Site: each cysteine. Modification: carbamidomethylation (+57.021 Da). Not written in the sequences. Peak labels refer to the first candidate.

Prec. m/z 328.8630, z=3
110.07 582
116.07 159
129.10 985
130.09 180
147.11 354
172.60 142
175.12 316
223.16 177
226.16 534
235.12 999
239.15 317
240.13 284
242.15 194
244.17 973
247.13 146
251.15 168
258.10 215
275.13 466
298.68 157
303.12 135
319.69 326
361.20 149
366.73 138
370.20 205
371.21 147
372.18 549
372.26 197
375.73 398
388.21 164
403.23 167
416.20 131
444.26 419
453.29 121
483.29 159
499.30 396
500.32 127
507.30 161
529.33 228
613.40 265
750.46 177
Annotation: 147.11 is y1 +K | 244.17 is y2 +P | 372.26 is y3 +K | 500.32 is y4 +Q | 613.40 is y5 +I | 750.46 is y6 +H | 375.73 is y6 2+ | 444.26 is y7 2+ +H | 235.12 is b2 +PH | 372.18 is b3 +H | 371.21 is b6 2+ +IQK | 129.10 is y1-H2O | 130.09 is y1-NH3 | 226.16 is y2-H2O | 483.29 is y4-NH3 | 242.15 is y4-NH3 2+ | 223.16 is internal HI-CO | 247.13 is internal HH-CO | 251.15 is internal HI | 275.13 is internal HH | 388.21 is internal HHI | 507.30 is internal HIQK | 110.07 is immonium H
Top candidate: PHHIQKPK - 0.99
Modified residues: none
Elemental formula: C45H73N15O10
Source protein: Ubiquitin-like modifier-activating enzyme 6 (UBA6, A0AVT1)
Measured neutral mass: 983.567 Da

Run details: Sample origin: Homo sapiens. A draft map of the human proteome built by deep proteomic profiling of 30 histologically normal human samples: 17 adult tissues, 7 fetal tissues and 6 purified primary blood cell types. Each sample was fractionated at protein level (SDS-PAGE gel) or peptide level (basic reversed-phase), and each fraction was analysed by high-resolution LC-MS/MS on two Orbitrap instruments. Recorded for this sample: clinical group: histologically normal; time: adult; material: natural killer cells; extract: SDS-PAGE gel protein fractionation; method: gel fractionation, LTQ Orbitrap Elite; fraction: 07. Peptides were generated by digestion with trypsin. Frag. method: HCD.